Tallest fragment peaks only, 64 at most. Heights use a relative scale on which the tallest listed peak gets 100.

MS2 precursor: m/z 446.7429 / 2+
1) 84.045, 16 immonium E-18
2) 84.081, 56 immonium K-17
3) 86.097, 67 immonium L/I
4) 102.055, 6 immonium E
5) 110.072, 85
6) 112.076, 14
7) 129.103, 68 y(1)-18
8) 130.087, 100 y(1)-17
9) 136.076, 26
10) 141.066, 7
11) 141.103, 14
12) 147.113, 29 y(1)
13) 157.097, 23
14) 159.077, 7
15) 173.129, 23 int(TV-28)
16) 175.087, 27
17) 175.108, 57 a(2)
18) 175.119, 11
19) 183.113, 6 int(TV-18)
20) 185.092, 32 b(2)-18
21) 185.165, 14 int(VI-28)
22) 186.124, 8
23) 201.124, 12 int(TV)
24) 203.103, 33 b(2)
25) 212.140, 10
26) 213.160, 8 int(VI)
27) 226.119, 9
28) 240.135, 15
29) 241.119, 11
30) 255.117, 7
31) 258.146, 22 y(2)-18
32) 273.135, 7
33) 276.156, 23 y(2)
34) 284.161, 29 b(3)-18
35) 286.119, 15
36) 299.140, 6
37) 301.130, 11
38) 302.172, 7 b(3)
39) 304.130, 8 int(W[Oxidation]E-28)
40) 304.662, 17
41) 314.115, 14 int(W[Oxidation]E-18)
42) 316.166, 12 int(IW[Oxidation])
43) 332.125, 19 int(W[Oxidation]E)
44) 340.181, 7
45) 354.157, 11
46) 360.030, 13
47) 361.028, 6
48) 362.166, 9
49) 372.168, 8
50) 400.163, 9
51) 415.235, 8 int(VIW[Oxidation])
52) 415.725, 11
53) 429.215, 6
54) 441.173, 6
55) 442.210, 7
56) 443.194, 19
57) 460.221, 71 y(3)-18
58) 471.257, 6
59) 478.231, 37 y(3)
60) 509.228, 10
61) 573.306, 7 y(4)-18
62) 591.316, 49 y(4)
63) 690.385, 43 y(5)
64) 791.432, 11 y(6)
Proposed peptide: TTVIW[Oxidation]EK
How sure: high, 99%
Modified residues: oxidation on W5 | Elemental formula: C41H65N9O13 | Calculated monoisotopic mass: 891.4702 Da | Precursor mass error: +1.2 ppm | Intensity explained: 66% | Cleavages seen: 6 of 6 | Precursor neutral mass: 891.471 Da

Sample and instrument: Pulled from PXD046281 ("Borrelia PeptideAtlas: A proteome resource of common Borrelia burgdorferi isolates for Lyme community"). Organism: Borreliella burgdorferi. Conditions of this sample: run type: fraction series; strain: B31-5A4; extract: total proteome, high pH reversed-phase fractionation; fraction: fraction 12.